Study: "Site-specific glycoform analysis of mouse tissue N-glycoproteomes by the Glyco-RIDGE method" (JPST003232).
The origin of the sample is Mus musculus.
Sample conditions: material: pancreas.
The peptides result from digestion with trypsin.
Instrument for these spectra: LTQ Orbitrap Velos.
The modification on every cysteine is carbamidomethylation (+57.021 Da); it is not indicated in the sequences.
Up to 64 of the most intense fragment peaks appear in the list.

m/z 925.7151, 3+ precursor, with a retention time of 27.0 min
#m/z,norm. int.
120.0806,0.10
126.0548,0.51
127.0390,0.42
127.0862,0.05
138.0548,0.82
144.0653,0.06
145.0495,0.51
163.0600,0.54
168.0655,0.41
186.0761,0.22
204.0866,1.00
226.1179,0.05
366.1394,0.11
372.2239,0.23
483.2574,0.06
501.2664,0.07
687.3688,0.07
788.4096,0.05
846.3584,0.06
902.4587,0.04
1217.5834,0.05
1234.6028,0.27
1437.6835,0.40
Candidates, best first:
* FANNTSVEPQK plus an N-glycan of composition HexNAc2Hex7 (+1540.529 Da), site not determined, probability 90%
Peak annotations: {"120.0806": "immonium F", "138.0548": "HexNAc fragment oxonium", "144.0653": "HexNAc fragment oxonium", "168.0655": "HexNAc-2H2O oxonium", "186.0761": "HexNAc-H2O oxonium", "204.0866": "HexNAc oxonium", "226.1179": "internal-PQ", "366.1394": "HexHexNAc oxonium", "372.2239": "y(3)", "483.2574": "y(4)-H2O", "501.2664": "y(4)", "687.3688": "y(6)", "788.4096": "y(7)", "846.3584": "b(8)-NH3", "902.4587": "y(8)", "1234.6028": "Y0", "1437.6835": "Y1"}